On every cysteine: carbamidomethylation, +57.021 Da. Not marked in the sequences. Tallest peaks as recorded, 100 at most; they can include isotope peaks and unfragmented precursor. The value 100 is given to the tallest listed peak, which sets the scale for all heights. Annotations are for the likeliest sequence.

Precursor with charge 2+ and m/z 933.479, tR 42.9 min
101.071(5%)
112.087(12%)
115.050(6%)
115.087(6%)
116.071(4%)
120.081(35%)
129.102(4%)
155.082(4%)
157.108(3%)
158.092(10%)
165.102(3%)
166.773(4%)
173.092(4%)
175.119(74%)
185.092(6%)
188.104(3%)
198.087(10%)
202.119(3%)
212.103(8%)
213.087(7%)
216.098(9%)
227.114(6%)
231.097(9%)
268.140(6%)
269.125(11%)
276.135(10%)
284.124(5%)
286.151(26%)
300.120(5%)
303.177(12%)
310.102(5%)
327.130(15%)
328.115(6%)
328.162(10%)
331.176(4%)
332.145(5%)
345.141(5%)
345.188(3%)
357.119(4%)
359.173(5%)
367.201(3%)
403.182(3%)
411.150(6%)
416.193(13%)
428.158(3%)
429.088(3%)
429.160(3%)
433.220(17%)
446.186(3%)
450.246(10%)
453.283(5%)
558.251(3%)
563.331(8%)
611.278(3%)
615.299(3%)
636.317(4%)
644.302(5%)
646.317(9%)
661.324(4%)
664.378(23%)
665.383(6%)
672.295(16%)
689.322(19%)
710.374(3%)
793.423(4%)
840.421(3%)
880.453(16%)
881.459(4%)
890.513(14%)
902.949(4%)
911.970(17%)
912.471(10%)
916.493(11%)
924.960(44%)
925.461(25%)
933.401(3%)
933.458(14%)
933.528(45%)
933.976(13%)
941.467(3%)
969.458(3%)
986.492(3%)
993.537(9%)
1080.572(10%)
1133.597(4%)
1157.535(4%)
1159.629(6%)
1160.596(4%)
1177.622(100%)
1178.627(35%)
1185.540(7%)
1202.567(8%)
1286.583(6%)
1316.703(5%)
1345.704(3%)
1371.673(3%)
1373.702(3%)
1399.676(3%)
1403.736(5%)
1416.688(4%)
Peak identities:
y_1 +R 175.119
y_2 +Q 303.177
y_3 +F 450.246
y_4 +L 563.331
y_5 +T 664.378
y_6 +E 793.423
y_7 +S 880.453
y_8 +L 993.537
y_9 +S 1080.572
y_10 +P 1177.622
b_1 +(carb)-A 115.050
b_2 +T 216.098
b_3 +E 345.141
b_4 +T 446.186
b_6 +SR 689.322
b_9 +PSL 986.492
b_11 +SE 1202.567
b_13 +TL 1416.688
y_1-H2O 157.108
y_1-NH3 158.092
y_2-NH3 286.151
y_3-NH3 433.220
y_10-NH3 1160.596
y_11-NH3 1316.703
y_12-NH3 1403.736
b_2-H2O 198.087
b_3-H2O 327.130
b_6-NH3 672.295
b_9-NH3 969.458
b_11-NH3 1185.540
b_12-NH3 1286.583
b_13-NH3 1399.676
a_2 188.104
a_6 661.324
prec-NH3++ 924.960
internal-PS 185.092
internal-TE-H2O 213.087
internal-TE 231.097
internal-FQ 276.135
internal-TET 332.145
internal-TSR 345.188
internal-PSLSET 615.299
imm. Q 101.071
imm. R-NH3 112.087
imm. F 120.081
y_5 M+1 665.383
y_7 M+1 881.459
prec-NH3++ M+1 925.461
y_10 M+1 1178.627
Assignment: (carb)-ATETSRPSLSETLFQR [confident]
PTMs: carbamylation on the N-terminus | Calculated monoisotopic mass: 1864.9279 Da | Explained intensity: 67% | Protein: Phosphatidylinositol 3,4,5-trisphosphate 5-phosphatase 1 (INPP5D, Q92835) | Location: 152-167 | Residues whose order the peaks leave open: S5-R6

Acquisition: The sample derives from Homo sapiens. Peptides were generated by digestion with trypsin. For these spectra the fragmentation method was HCD.